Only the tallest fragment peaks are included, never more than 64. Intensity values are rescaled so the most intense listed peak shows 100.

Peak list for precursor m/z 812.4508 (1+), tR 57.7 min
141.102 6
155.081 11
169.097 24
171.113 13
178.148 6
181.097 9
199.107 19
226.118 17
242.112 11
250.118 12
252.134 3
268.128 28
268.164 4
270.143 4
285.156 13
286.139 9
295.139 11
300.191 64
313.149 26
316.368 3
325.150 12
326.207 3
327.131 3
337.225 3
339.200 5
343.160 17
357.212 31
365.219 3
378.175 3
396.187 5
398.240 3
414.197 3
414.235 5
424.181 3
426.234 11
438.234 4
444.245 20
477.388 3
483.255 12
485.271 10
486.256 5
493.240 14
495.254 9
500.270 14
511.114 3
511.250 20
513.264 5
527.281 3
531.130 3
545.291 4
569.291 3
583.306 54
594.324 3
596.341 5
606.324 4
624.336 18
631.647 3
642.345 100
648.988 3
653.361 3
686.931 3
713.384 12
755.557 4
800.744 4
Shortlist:
- VAPTSGPAL [99%]
Calculated mass: 811.4440 Da
Mass error: -0.5 ppm
Intensity explained: 60%
Cleavages seen: 6 of 8
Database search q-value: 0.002
Observed mass: 811.444 Da
Peak labels:
171.113  b2
226.118  GPA internal
242.112  SGP internal
252.134  APT-18 internal
268.128  PTS-18 internal
268.164  b3
270.143  APT internal
286.139  PTS internal
300.191  y3
313.149  SGPA internal
339.200  y4-18
343.160  PTSG internal
357.212  y4
426.234  y5-18
438.234  b5-18
444.245  y5
485.271  a6
495.254  b6-18
511.250  PTSGPA internal
513.264  b6
527.281  y6-18
545.291  y6
624.336  y7-18
642.345  y7
713.384  y8

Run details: Source organism: Homo sapiens. Recorded for this sample: strain: CD4.221 HLA-C*03:03 transfectant; material: B cell line cells; treatment: HIV-1 NL4-3 infection; extract: HLA class I-bound peptides (W6/32 immunoprecipitation). No digest: the peptides were measured without adding a protease. Acquisition instrument: Orbitrap Fusion Lumos.